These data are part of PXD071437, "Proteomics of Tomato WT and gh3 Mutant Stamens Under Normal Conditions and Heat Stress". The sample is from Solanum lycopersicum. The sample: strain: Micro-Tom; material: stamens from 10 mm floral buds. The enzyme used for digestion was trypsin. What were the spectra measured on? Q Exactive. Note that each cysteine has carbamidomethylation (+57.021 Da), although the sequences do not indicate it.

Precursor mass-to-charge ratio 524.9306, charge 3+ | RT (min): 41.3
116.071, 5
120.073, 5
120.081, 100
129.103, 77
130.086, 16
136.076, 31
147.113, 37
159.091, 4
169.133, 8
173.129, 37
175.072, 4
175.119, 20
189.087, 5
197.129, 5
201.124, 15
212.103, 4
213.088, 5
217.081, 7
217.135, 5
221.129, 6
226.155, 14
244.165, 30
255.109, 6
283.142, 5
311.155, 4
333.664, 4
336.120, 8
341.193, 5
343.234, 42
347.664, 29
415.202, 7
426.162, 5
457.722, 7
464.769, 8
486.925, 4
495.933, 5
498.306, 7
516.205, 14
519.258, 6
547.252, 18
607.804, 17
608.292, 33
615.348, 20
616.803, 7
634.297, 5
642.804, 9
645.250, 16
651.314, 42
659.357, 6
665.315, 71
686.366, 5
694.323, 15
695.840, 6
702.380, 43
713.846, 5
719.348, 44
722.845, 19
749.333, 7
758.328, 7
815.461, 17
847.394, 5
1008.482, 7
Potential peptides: {"DREDEIRPFGNPK": "near certain"}
Monoisotopic mass: 1571.7692 Da; Intensity explained: 46%; Bonds covered: 7 of 12; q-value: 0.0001; Residues the ladder does not order: D1-D4, P8-G10
Assigned peaks: y(1)+ = 147.113, y(2)+ = 244.165, y(6)+ = 659.357, y(7)+ = 815.461, y(8)++ = 464.769, b(4)+ = 516.205, b(5)+ = 645.250, b(6)+ = 758.328, b(7)++ = 457.722, b(10)++ = 608.292, b(11)++ = 665.315, b(12)++ = 713.846, y(1)-H2O+ = 129.103, y(1)-NH3+ = 130.086, y(2)-H2O+ = 226.155, y(11)-NH3++ = 642.804, b(2)-NH3+ = 255.109, prec-NH3+++ = 519.258, immonium F = 120.081